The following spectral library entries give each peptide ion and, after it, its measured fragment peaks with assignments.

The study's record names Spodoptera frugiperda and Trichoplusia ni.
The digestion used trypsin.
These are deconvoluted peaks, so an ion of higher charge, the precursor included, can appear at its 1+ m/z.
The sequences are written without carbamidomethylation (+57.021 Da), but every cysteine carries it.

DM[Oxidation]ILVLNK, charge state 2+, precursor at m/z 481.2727
-----
110.072(13%)
120.081(16%)
129.102(47%) <y1-H2O>
130.086(14%) <y1-NH3>
147.113(24%) <y1>
154.050(6%)
157.134(4%)
164.034(5%)
171.077(25%)
181.061(8%)
182.045(100%)
185.165(11%) <internal LV-CO>
199.071(24%) <b2-CH4SO>
199.180(7%) <internal IL-CO>
209.092(6%)
213.160(18%) <internal LV>
221.059(5%)
226.119(20%)
227.175(23%) <internal IL>
228.134(7%) <internal LN>
235.107(5%)
243.146(5%) <y2-H2O>
244.129(15%) <y2-NH3>
246.043(23%)
261.156(53%) <y2>
263.069(83%) <b2>
266.150(6%)
284.160(6%)
312.155(7%) <b3-CH4SO>
326.244(22%) <internal ILV>
339.203(6%)
357.214(6%) <y3-NH3>
374.240(36%) <y3>
376.154(20%) <b3>
473.309(22%) <y4>
524.312(5%) <b5-CH4SO>
586.392(28%) <y5>
699.476(19%) <y6>
862.504(4%)
897.539(5%)
-----
How sure: very strong, 99%

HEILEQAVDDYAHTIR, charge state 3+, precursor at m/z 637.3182
-----
110.072(86%) <H immonium>
129.066(11%)
136.076(34%) <Y immonium>
143.118(7%)
169.133(8%)
175.119(24%) <y1>
199.180(7%) <internal IL-CO>
215.139(12%) <internal TI>
221.103(7%)
227.176(6%) <internal IL>
239.114(24%) <a2>
240.097(11%) <internal EQ-H2O>
243.134(12%) <internal EI>
249.098(13%) <b2-H2O>
258.109(8%) <internal EQ>
267.109(59%) <b2>
288.203(9%) <y2>
362.182(25%) <b3-H2O>
380.194(35%) <b3>
380.708(6%) <y6++>
389.251(24%) <y3>
493.277(37%) <b4>
508.299(8%) <y4-H2O>
526.310(53%) <y4>
597.347(45%) <y5>
622.319(59%) <b5>
639.346(16%)
750.378(52%) <b6>
760.410(49%) <y6>
793.422(6%) <a7>
804.394(6%) <b7-NH3>
821.416(45%) <b7>
875.437(46%) <y7>
892.401(9%)
973.439(6%) <y8-NH3>
990.464(100%) <y8>
1088.528(11%)
1089.532(37%) <y9>
1150.538(8%) <b10>
1160.569(26%) <y10>
-----
How sure: very strong, 99%

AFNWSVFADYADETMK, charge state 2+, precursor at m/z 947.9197
-----
110.071(14%)
120.081(100%) <F immonium>
129.102(33%) <y1-H2O>
130.086(14%) <y1-NH3>
136.075(13%) <Y immonium>
147.113(31%) <y1>
174.067(21%)
175.086(17%)
175.119(35%)
191.118(70%) <a2>
213.087(27%)
215.139(17%)
219.113(42%) <b2>
228.134(13%)
231.097(19%)
262.118(17%)
272.103(14%)
278.154(13%) <y2>
317.125(32%)
326.171(13%)
333.154(17%) <b3>
334.141(15%) <internal FAD>
379.200(24%) <y3>
425.167(20%)
443.177(29%)
508.243(16%) <y4>
538.252(14%)
556.262(19%)
623.268(14%) <y5>
694.313(16%) <y6>
837.444(15%)
841.380(34%)
956.402(19%)
1027.437(34%)
1096.638(93%)
1174.506(50%)
1209.725(14%)
1273.583(16%)
1322.816(13%)
1360.600(17%)
-----
How sure: very strong, 99%

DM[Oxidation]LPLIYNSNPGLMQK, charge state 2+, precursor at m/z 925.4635
-----
120.081(9%)
129.102(9%) <y1-H2O>
133.043(10%)
136.076(9%) <Y immonium>
147.113(11%) <y1>
171.076(7%)
175.119(9%)
182.045(45%)
183.149(30%) <internal LP-CO>
207.113(10%)
211.144(47%) <internal LP>
246.043(15%)
258.144(7%) <y2-NH3>
263.070(100%) <b2>
268.165(7%) <internal PGL>
275.171(7%) <y2>
310.176(12%)
312.156(6%) <b3-CH4SO>
324.228(22%) <internal LPL>
376.154(22%) <b3>
392.180(7%)
406.211(14%) <y3>
473.205(7%) <b4>
520.313(23%)
527.266(7%) <internal PGLMQ>
586.292(9%) <b5>
673.370(66%) <y6>
787.414(8%) <y7>
819.375(7%)
842.447(10%)
843.452(15%)
874.444(12%) <y8>
988.488(15%) <y9>
1005.510(24%)
1010.555(7%)
1118.595(13%)
1151.550(33%) <y10>
1247.648(15%)
1264.642(12%) <y11>
1474.772(15%) <y13>
-----
How sure: very strong, 99%

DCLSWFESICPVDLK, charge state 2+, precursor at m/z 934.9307
-----
120.081(52%) <F immonium>
129.102(33%) <y1-H2O>
130.086(18%) <y1-NH3>
133.061(38%)
136.076(70%)
147.113(43%) <y1>
175.119(25%)
201.123(18%)
204.135(20%)
214.082(21%)
231.170(19%)
260.197(28%) <y2>
274.121(21%)
275.171(30%)
276.065(100%) <b2>
276.133(20%)
285.120(49%)
298.141(55%)
310.176(29%)
312.155(42%) <internal PVD>
346.209(20%)
358.179(22%)
361.153(17%) <a3>
375.224(27%) <y3>
389.148(17%) <b3>
414.163(55%)
458.170(29%) <b4-H2O>
472.185(33%) <internal CPVD>
477.160(41%)
527.247(28%)
562.252(22%)
571.346(80%) <y5>
590.245(33%)
661.280(20%)
731.375(50%) <y6>
840.432(18%)
846.396(28%)
931.492(25%) <y8>
1060.531(19%) <y9>
1207.599(32%) <y10>
-----
How sure: very strong, 99%